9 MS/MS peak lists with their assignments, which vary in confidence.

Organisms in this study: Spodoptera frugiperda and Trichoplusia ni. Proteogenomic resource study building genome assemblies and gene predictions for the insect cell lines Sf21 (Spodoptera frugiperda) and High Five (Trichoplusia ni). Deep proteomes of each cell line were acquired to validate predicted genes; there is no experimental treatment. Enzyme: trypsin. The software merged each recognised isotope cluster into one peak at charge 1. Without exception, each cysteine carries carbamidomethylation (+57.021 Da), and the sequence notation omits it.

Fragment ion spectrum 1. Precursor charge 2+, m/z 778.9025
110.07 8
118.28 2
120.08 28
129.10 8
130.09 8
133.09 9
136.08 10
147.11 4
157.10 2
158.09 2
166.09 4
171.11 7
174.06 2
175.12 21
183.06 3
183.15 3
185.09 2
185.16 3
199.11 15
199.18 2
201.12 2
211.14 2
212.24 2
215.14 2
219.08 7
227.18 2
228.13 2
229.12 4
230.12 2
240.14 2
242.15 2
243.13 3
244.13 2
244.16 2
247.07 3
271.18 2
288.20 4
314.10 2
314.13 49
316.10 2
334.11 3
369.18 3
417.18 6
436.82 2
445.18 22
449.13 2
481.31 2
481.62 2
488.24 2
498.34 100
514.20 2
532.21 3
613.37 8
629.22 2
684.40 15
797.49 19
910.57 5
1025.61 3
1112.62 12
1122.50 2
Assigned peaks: 175.12 y_1+, 288.20 y_2+, 498.34 y_4+, 613.37 y_5+, 684.40 y_6+, 797.49 y_7+, 910.57 y_8+, 199.11 b_2+, 314.13 b_3+, 445.18 b_4+, 532.21 b_5+, 158.09 y_1-NH3+, 271.18 y_2-NH3+, 481.31 y_4-NH3+, 514.20 b_5-H2O+, 629.22 b_6-H2O+, 171.11 a_2+, 183.15 PI-CO internal, 199.18 LL-CO internal, 201.12 LD-CO internal, 211.14 PI internal, 219.08 MS internal, 227.18 LL internal, 229.12 LD internal, 247.07 DM internal, 316.10 DMS-H2O internal, 334.11 DMS internal, 449.13 DMSD internal
Peptide call: (fo)-GLDMSDLLADPILR
ID confidence: high, 90%

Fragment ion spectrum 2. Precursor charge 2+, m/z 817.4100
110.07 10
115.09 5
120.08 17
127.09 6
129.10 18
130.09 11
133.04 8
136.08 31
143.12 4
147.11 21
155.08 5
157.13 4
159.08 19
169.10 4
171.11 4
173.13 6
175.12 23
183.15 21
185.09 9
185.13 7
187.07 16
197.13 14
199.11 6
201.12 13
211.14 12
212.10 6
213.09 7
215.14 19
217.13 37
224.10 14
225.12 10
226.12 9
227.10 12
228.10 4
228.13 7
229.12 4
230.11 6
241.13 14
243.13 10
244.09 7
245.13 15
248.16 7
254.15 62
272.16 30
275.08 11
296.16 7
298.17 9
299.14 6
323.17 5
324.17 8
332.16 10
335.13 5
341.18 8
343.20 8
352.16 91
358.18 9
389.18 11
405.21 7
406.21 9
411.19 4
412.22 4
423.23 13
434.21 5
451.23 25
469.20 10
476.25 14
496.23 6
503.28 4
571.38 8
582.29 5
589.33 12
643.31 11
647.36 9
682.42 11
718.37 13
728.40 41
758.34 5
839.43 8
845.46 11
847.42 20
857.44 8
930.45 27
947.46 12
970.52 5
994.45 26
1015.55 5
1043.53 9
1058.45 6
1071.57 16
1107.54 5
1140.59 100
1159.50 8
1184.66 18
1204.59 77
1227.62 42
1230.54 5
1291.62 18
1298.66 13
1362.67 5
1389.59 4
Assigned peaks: 175.12 y_1+, 405.21 y_3+, 476.25 y_4+, 589.33 y_5+, 718.37 y_6+, 847.42 y_7+, 994.45 y_8+, 1107.54 y_9+, 1204.59 y_10+, 1291.62 y_11+, 1362.67 y_12+, 159.08 b_2+, 272.16 b_3+, 343.20 b_4+, 930.45 y_8-CH4SO+, 1043.53 y_9-CH4SO+, 1140.59 y_10-CH4SO+, 1227.62 y_11-CH4SO+, 1298.66 y_12-CH4SO+, 254.15 b_3-H2O+, 412.22 b_5-H2O+, 358.18 PIM(ox) internal
Peptide call: ASLASPIM(ox)EEIATER
ID confidence: very high, 99%
Specificity: one end was not made by the enzyme

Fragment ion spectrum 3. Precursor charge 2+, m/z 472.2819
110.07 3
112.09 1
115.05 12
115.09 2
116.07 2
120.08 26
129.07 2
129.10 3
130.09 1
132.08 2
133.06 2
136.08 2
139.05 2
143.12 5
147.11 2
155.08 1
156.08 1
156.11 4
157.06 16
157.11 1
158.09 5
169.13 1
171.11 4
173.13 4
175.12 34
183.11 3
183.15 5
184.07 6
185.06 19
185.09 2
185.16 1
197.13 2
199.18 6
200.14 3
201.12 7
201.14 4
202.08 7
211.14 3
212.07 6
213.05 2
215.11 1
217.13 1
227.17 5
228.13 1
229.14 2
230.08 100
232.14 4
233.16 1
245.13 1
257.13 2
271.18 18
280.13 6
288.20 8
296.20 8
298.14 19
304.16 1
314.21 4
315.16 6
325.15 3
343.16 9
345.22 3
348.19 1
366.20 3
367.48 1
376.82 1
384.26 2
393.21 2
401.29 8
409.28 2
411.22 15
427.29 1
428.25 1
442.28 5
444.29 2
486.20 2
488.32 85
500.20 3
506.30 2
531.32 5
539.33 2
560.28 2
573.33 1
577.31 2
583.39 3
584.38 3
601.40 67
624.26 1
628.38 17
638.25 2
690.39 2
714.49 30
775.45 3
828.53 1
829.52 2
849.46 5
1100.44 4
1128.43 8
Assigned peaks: 175.12 y_1+, 288.20 y_2+, 401.29 y_3+, 488.32 y_4+, 601.40 y_5+, 714.49 y_6+, 828.53 y_7+, 230.08 b_2+, 343.16 b_3+, 157.11 y_1-H2O+, 158.09 y_1-NH3+, 271.18 y_2-NH3+, 384.26 y_3-NH3+, 583.39 y_5-H2O+, 584.38 y_5-NH3+, 212.07 b_2-H2O+, 213.05 b_2-NH3+, 325.15 b_3-H2O+, 202.08 a_2+, 315.16 a_3+, 173.13 LS-CO internal, 183.11 LS-H2O internal, 199.18 IL-CO internal, 200.14 NI-CO internal, 201.12 LS internal, 227.17 IL internal, 228.13 NI internal, 296.20 ILS-H2O internal, 314.21 ILS internal, 427.29 ILSL internal, 428.25 NILS internal, 112.09 immonium R-NH3
Peptide call: N(deam)NILSLLR
ID confidence: low, 45%
Competing matches: NN(deam)ILSLLR (very low, 25%); NN(deam)LLSIIR (very low, 25%)

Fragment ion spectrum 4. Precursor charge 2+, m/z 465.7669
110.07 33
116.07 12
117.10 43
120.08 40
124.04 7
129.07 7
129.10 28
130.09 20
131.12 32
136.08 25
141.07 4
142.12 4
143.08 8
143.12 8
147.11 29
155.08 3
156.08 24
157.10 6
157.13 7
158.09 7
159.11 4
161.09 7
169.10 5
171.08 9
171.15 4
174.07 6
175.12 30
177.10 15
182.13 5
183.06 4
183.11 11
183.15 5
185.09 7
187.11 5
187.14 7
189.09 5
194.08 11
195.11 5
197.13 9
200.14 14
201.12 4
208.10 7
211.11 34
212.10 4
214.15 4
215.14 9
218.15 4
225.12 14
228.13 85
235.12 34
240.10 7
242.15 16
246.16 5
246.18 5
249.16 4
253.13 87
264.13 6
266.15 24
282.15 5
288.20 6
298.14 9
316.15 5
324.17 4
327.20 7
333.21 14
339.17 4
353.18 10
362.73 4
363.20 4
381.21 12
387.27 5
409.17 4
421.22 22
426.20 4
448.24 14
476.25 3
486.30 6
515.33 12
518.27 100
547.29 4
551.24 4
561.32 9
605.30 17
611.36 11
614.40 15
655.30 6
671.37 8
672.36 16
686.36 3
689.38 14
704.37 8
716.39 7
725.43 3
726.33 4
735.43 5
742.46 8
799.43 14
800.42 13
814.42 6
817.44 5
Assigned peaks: 147.11 y_1+, 246.18 y_2+, 333.21 y_3+, 448.24 y_4+, 561.32 y_5+, 689.38 y_6+, 817.44 y_7+, 242.15 b_2+, 129.10 y_1-H2O+, 130.09 y_1-NH3+, 671.37 y_6-H2O+, 672.36 y_6-NH3+, 799.43 y_7-H2O+, 800.42 y_7-NH3+, 225.12 b_2-NH3+, 353.18 b_3-NH3+, 214.15 a_2+
Peptide call: LQQLDSVK
ID confidence: very high, 99%
Specificity: one end was not made by the enzyme

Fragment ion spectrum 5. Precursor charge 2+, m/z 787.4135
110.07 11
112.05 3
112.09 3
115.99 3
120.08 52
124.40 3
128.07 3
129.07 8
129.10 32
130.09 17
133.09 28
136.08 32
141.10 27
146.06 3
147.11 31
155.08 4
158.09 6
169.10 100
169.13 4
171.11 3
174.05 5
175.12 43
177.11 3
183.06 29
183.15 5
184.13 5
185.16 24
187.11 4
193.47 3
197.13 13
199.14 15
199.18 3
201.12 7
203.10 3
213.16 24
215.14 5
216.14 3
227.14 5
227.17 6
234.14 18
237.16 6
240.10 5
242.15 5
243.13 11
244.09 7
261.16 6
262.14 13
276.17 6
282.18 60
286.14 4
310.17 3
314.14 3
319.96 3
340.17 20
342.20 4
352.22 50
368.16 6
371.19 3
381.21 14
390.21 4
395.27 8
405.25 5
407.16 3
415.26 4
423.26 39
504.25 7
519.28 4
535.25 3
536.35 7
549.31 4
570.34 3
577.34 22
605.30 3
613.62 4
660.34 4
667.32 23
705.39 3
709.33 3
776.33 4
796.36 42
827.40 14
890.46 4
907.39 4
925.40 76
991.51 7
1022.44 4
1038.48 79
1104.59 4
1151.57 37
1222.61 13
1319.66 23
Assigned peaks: 175.12 y_1+, 276.17 y_2+, 390.21 y_3+, 504.25 y_4+, 667.32 y_5+, 796.36 y_6+, 925.40 y_7+, 1038.48 y_8+, 1151.57 y_9+, 1222.61 y_10+, 1319.66 y_11+, 660.34 y_11++, 352.22 b_3+, 423.26 b_4+, 536.35 b_5+, 158.09 y_1-NH3+, 907.39 y_7-H2O+, 237.16 b_2-H2O+, 405.25 b_4-H2O+, 227.17 a_2+, 395.27 a_4+, 282.18 LPA internal, 112.09 immonium R-NH3, 136.08 immonium Y
Peptide call: (fo)-LLPALLEEYNNTR
ID confidence: high, 90%

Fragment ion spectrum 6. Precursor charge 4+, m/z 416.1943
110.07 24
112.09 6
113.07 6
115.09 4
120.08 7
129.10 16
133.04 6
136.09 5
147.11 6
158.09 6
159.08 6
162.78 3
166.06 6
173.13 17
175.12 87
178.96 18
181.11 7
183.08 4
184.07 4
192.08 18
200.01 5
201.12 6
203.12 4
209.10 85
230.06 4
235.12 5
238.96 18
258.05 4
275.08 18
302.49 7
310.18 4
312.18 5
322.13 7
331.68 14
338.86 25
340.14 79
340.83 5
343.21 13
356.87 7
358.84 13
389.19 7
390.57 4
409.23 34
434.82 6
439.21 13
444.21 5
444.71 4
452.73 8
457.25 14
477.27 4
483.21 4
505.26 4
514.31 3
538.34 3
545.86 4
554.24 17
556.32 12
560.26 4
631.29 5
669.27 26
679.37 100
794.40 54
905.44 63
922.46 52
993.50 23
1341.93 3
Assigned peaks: 175.12 y_1+, 312.18 y_2+, 409.23 y_3+, 679.37 y_5+, 794.40 y_6+, 922.46 y_7+, 993.50 y_8+, 209.10 b_2+, 340.14 b_3+, 439.21 b_4+, 554.24 b_5+, 669.27 b_6+, 158.09 y_1-NH3+, 331.68 y_5-NH3++, 389.19 y_6-NH3++, 905.44 y_7-NH3+, 322.13 b_3-H2O+, 181.11 a_2+, 235.12 PH internal, 483.21 HMVD internal, 110.07 immonium H, 112.09 immonium R-NH3
Peptide call: AHMVDDAQN(deam)NRPHR
ID confidence: high, 90%
Competing matches: AHMVDDAQNN(deam)RPHR (very low, 5%)
Same sequence; the site is what is uncertain.

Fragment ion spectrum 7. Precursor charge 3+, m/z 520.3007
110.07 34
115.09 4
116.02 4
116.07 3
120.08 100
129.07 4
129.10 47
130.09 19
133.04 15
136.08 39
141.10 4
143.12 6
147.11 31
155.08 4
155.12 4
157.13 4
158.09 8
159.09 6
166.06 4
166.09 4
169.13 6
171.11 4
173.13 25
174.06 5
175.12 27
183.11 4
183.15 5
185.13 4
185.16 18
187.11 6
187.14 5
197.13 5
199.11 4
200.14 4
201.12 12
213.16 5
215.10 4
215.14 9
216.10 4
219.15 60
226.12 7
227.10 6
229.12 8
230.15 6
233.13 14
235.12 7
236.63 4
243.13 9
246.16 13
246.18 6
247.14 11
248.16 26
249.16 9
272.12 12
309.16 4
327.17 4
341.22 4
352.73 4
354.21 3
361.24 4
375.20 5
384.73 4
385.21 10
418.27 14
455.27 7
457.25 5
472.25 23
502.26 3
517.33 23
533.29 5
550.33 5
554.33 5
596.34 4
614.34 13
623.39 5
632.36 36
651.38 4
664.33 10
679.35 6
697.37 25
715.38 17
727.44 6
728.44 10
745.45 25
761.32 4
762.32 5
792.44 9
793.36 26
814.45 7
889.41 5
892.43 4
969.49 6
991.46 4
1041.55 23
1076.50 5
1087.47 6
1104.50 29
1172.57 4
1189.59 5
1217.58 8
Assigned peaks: 147.11 y_1+, 248.16 y_2+, 361.24 y_3+, 418.27 y_4+, 517.33 y_5+, 632.36 y_6+, 745.45 y_7+, 715.38 b_7+, 814.45 b_8+, 129.10 y_1-H2O+, 130.09 y_1-NH3+, 230.15 y_2-H2O+, 116.07 y_2-NH3++, 201.12 y_4-NH3++, 727.44 y_7-H2O+, 697.37 b_7-H2O+, 455.27 b_9-H2O++, 272.12 DVG internal, 385.21 IDVG internal
Peptide call: MIKP(ox)GATVIDVGITK
ID confidence: moderate, 65%
Competing matches: M(ox)IKPGATVIDVGITK (very low, 35%)
Same sequence; the site is what is uncertain.

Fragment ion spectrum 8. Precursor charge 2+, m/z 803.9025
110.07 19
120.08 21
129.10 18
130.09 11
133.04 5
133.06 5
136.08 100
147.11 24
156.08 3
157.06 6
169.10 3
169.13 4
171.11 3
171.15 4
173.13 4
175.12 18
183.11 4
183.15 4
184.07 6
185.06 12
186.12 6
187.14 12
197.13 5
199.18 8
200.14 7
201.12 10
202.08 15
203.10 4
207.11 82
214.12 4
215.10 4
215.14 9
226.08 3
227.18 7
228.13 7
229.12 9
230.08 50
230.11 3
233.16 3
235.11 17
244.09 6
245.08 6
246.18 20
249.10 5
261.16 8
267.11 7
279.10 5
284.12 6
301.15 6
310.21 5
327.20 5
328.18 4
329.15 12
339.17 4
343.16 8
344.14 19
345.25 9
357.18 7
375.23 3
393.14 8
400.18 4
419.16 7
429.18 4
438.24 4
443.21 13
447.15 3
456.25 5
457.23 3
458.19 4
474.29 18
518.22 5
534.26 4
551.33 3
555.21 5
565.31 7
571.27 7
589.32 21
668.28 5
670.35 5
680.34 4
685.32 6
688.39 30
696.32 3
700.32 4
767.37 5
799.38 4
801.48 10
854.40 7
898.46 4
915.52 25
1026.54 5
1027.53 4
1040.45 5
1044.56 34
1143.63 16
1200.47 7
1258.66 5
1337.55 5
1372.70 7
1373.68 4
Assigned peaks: 147.11 y_1+, 246.18 y_2+, 345.25 y_3+, 474.29 y_4+, 589.32 y_5+, 688.39 y_6+, 801.48 y_7+, 915.52 y_8+, 1044.56 y_9+, 1143.63 y_10+, 1258.66 y_11+, 1372.70 y_12+, 235.11 b_2+, 129.10 y_1-H2O+, 130.09 y_1-NH3+, 1026.54 y_9-H2O+, 1027.53 y_9-NH3+, 447.15 b_4-NH3+, 207.11 a_2+, 200.14 NI-CO internal, 201.12 VE-CO internal, 202.08 NN(deam)-CO internal, 215.10 N(deam)V internal, 226.08 EN-H2O internal, 228.13 NI internal, 229.12 VE internal, 230.08 NN(deam) internal, 244.09 EN internal, 245.08 DE internal, 327.20 NIV internal, 328.18 IVD internal, 329.15 NN(deam)V internal, 339.17 ENI-H2O internal, 343.16 VEN internal, 344.14 N(deam)VE internal, 357.18 ENI internal, 393.14 YNN(deam) internal, 443.21 VDEV internal, 456.25 VENI internal, 457.23 IVDE internal, 458.19 NN(deam)VE internal, 136.08 immonium Y
Peptide call: AYNN(deam)VENIVDEVVK
ID confidence: high, 95%
Competing matches: AYN(deam)NVENIVDEVVK (very low, 5%)
Same sequence; the site is what is uncertain.

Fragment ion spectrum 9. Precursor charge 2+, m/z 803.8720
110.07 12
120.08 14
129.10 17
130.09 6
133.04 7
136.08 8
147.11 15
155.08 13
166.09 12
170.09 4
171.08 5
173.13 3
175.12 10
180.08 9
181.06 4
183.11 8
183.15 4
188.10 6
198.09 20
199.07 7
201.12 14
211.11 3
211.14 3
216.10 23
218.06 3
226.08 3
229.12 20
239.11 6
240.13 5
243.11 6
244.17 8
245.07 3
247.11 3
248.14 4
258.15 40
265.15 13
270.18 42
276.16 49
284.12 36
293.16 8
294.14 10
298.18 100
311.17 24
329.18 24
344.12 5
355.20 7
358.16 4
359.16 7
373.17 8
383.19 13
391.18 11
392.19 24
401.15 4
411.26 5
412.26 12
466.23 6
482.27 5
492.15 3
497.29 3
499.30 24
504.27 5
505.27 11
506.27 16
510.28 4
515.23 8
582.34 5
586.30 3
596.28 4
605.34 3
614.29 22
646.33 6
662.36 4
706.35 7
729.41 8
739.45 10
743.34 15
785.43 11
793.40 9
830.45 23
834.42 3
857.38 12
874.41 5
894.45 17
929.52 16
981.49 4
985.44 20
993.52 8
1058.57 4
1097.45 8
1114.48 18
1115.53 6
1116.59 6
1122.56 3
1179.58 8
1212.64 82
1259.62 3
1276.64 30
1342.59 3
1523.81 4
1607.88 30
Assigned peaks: 166.09 y_1+, 265.15 y_2+, 239.11 b_2+, 515.23 b_4+, 614.29 b_5+, 743.34 b_6+, 857.38 b_7+, 985.44 b_8+, 1114.48 b_9+, 1342.59 b_11+, 596.28 b_5-H2O+, 1097.45 b_9-NH3+, 586.30 a_5+, 110.07 immonium H, 120.08 immonium F
Peptide call: HTEFVENQEVEVF
ID confidence: high, 90%
Specificity: one end was not made by the enzyme